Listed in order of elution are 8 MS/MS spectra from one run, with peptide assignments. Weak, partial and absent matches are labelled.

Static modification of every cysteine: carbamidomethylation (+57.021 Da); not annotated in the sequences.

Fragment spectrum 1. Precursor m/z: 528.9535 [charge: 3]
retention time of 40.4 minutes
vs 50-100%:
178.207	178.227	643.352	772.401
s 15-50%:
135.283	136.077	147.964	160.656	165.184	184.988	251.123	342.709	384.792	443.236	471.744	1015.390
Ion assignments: 643.35 = b6, 772.40 = b7 +E, 471.74 = b9 2+ +VA
Proposed sequence: RGAEKTEVAEPRNK
How sure: low, 60%

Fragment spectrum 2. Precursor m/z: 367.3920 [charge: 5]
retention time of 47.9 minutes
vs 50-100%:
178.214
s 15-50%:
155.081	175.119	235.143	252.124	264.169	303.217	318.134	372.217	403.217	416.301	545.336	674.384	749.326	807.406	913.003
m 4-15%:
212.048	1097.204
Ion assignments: 175.12 = y1 +R, 303.22 = y2 +K, 416.30 = y3 +L, 545.34 = y4 +E, 674.38 = y5 +E, 403.22 = y6 2+ +M, 264.17 = y4-H2O 2+
Proposed sequence: EAYVHK(gg)SVMEELKR
How sure: high, 90%
Mods: a diglycine remnant of ubiquitin on K6; Calculated mass: 1831.9251 Da; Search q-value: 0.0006

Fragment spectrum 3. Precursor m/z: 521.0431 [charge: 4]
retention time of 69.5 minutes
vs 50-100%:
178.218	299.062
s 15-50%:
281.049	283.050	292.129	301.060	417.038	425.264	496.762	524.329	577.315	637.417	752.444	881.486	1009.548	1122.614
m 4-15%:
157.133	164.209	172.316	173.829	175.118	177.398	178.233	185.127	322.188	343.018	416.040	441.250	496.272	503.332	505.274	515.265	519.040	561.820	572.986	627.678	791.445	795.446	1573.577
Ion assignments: 175.12 = y1 +R, 425.26 = y3 +HI, 524.33 = y4 +V, 637.42 = y5 +L, 752.44 = y6 +D, 881.49 = y7 +E, 441.25 = y7 2+, 1009.55 = y8 +Q, 505.27 = y8 2+, 1122.61 = y9 +L, 561.82 = y9 2+, 185.13 = b2 +IA, 496.27 = y8-H2O 2+, 496.76 = y8-NH3 2+, 157.13 = a2
Proposed sequence: IAYQQK(gg)LLQEDLVHIR
How sure: very high, 99%
Mods: a diglycine remnant of ubiquitin on K6; Calculated mass: 2080.1429 Da; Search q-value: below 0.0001; Organism: Homo sapiens

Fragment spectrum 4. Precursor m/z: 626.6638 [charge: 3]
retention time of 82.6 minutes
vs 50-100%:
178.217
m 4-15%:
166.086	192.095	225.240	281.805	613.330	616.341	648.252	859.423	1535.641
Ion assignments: 166.09 = y1 +F, 616.34 = b6, 859.42 = b8 +WG
Proposed sequence: KSADTLWGIQK(gg)ELQF
How sure: low, 50%
Alternative assignments: K(gg)SADTLWGIQKELQF [very low, 10%]

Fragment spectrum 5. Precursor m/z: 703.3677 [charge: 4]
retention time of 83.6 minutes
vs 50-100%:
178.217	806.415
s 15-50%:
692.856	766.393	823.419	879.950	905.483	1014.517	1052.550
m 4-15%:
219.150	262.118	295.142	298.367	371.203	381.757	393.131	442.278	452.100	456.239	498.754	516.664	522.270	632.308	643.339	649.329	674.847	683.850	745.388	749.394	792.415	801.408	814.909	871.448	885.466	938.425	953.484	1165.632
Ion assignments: 522.27 = y4, 749.39 = y6 +NL, 806.42 = y7 +G, 905.48 = y8 +V, 1052.55 = y9 +F, 1165.63 = y10 +L, 371.20 = b2 +K(gg)Q, 885.47 = b7, 1014.52 = b8 +E, 692.86 = b12 2+, 766.39 = b13 2+ +F, 823.42 = b14 2+ +N, 879.95 = b15 2+ +L, 953.48 = b16 2+ +F, 498.75 = b8-H2O 2+, 683.85 = b12-H2O 2+, 814.91 = b14-NH3 2+, 871.45 = b15-NH3 2+, 262.12 = int FN
Proposed sequence: K(gg)QKVEGTEPTTAFNLFVGNLNFNK
How sure: moderate, 70%
Alternative assignments: KQK(gg)VEGTEPTTAFNLFVGNLNFNK [very low, 15%]
Organism: Homo sapiens

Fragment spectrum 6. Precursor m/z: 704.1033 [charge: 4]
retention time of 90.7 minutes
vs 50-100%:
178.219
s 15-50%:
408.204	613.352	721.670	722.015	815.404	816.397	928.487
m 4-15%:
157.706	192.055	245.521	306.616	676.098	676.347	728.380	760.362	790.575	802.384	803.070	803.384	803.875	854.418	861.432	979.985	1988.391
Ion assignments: 613.35 = y4, 728.38 = y5 +D, 815.40 = y6 +S, 408.20 = y6 2+, 928.49 = y7 +I, 803.38 = y13 2+, 721.67 = y18 3+, 802.38 = y19 3+ +K(gg), 676.35 = y22 4+ +LAL
Proposed sequence: (pyro)-QLALK(gg)AFTHTAQYDEAISDYFRK
How sure: high, 90%
Mods: cyclisation to pyroglutamate on the N-terminus and a diglycine remnant of ubiquitin on K5; Calculated mass: 2812.3820 Da; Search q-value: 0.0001; Organism: Homo sapiens

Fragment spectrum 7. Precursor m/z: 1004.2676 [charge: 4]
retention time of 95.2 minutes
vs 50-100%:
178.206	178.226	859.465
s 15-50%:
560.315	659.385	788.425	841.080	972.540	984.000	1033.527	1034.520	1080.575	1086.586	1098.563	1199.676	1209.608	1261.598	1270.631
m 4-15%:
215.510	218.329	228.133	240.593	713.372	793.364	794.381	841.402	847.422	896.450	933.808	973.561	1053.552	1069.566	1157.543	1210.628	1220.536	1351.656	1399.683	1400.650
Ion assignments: 560.32 = y5, 659.39 = y6 +V, 788.43 = y7 +E, 859.47 = y8 +A, 972.54 = y9 +I, 1086.59 = y10 +N, 1199.68 = y11 +L, 1080.58 = b10, 1209.61 = b11 +E, 984.00 = b17 2+, 1033.53 = b18 2+ +V, 1351.66 = b23 2+, 1069.57 = y10-NH3, 1261.60 = b22-NH3 2+, 1399.68 = b24-NH3 2+, 228.13 = int QV
Proposed sequence: KFFTGSLAEVEK(gg)SNSQVVEEQSYLLNIAEVQAVSR
How sure: high, 90%
Mods: a diglycine remnant of ubiquitin on K12; Calculated mass: 4013.0382 Da; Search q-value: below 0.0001; Organism: Homo sapiens

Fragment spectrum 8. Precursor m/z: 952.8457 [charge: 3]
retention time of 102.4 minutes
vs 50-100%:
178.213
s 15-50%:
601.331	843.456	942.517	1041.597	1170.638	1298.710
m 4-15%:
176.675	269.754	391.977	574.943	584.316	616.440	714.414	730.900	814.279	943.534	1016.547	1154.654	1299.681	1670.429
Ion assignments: 601.33 = y5, 714.41 = y6 +L, 843.46 = y7 +E, 942.52 = y8 +V, 1041.60 = y9 +V, 1170.64 = y10 +E, 1298.71 = y11 +Q
Proposed sequence: SLSPK(gg)IMQEAFLVQEVVELPVTER
How sure: high, 90%
Mods: a diglycine remnant of ubiquitin on K5; Calculated mass: 2855.5103 Da; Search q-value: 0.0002; Organism: Homo sapiens

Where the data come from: Sample species: Homo sapiens. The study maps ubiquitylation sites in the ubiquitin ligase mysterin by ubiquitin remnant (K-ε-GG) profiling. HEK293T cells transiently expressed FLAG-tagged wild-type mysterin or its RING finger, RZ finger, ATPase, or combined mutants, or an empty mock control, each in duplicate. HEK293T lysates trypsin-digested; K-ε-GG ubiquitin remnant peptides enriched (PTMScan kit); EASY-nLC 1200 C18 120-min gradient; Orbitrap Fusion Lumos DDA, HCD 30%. Conditions of this sample: strain: HEK293T; material: cells; genotype: mysterin RING finger mutant (H4014N) overexpression; extract: K-ε-GG ubiquitin remnant peptide enrichment. Digestion was done with trypsin. The peptide ions were fragmented by HCD; the mass spectrometer was Orbitrap Fusion Lumos.